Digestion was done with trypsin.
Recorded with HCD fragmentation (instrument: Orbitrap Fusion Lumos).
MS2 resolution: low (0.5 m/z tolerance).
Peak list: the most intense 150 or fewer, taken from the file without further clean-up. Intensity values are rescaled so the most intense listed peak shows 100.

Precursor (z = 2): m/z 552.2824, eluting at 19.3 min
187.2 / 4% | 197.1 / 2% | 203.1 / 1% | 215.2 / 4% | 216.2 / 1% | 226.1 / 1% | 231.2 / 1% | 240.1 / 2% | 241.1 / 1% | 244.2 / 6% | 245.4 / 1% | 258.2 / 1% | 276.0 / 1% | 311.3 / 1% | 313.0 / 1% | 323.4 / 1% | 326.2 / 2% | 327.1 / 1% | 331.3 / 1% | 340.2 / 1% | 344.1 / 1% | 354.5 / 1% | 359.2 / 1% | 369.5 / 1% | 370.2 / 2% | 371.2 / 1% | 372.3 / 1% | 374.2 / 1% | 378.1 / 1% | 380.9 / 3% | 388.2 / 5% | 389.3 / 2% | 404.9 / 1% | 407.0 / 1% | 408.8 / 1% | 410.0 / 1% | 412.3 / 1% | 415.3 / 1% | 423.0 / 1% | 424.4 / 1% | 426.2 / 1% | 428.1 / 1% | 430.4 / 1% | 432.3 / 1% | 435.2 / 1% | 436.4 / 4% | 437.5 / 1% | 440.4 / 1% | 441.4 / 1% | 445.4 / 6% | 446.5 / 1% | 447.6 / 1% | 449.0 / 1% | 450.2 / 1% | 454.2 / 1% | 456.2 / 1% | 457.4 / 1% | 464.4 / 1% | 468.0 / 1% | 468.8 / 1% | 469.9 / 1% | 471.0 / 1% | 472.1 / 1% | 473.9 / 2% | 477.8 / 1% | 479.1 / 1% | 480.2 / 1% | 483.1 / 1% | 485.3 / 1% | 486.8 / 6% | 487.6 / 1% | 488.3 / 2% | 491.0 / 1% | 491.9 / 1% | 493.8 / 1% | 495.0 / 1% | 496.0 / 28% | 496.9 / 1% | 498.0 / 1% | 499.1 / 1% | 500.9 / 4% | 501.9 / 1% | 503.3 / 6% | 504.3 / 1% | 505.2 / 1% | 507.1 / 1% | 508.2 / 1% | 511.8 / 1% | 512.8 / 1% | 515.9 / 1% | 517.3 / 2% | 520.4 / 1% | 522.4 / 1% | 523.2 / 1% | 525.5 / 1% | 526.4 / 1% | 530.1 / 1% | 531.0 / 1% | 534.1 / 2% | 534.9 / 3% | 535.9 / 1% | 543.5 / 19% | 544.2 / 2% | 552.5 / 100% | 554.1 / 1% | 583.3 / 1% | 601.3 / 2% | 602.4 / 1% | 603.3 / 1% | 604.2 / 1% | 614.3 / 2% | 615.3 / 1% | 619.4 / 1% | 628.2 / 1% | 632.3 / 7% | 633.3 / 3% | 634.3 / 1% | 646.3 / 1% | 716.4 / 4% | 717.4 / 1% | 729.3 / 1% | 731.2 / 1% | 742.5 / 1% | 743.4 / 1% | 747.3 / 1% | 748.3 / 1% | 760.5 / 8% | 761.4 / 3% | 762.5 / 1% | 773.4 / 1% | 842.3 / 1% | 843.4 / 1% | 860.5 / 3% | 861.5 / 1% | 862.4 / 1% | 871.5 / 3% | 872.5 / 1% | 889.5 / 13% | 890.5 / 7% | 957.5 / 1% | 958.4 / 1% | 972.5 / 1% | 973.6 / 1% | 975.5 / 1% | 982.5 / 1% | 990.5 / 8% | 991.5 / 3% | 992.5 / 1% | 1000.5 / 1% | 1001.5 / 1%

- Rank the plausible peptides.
  ITEKEDGSPK
Conf.: confident, 99%

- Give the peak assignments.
  y9++ at 496.0; parent-H2O++ at 543.5; y8 at 889.5; y9 at 990.5; y7 at 760.5; y6 at 632.3; y8 isotope at 890.5; y5 at 503.3; y2 at 244.2; y8++ at 445.4; y4 at 388.2; y8-H2O++ at 436.4; b6 at 716.4; a2 at 187.2; b2 at 215.2; b8 at 860.5; y9 isotope at 991.5; y7++ at 380.9; y7 isotope at 761.4; y6 isotope at 633.3; y8-H2O at 871.5; b2-H2O at 197.1; y6-H2O at 614.3; y4-H2O at 370.2; b5 at 601.3; b3-H2O at 326.2; b8 isotope at 861.5; y3 at 331.3; y9-H2O at 972.5; b6 isotope at 717.4; y5 isotope at 504.3; y8-H2O isotope at 872.5; y5-H2O at 485.3; y6-H2O isotope at 615.3; y4-H2O isotope at 371.2; b5 isotope at 602.4; b3 at 344.1; b4-H2O at 454.2; b5-H2O at 583.3; y9-H2O isotope at 973.6

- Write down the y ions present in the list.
  y2, y3, y4, y5, y6, y7, y8 and y9.

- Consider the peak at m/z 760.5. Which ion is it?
  m/z 760.5 is labelled y7, which refers to the last 7 residues (KEDGSPK), charge 1+.

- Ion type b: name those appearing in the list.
  b2, b3, b5, b6 and b8.

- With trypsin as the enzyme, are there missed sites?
  1, on the C-terminal side of K4.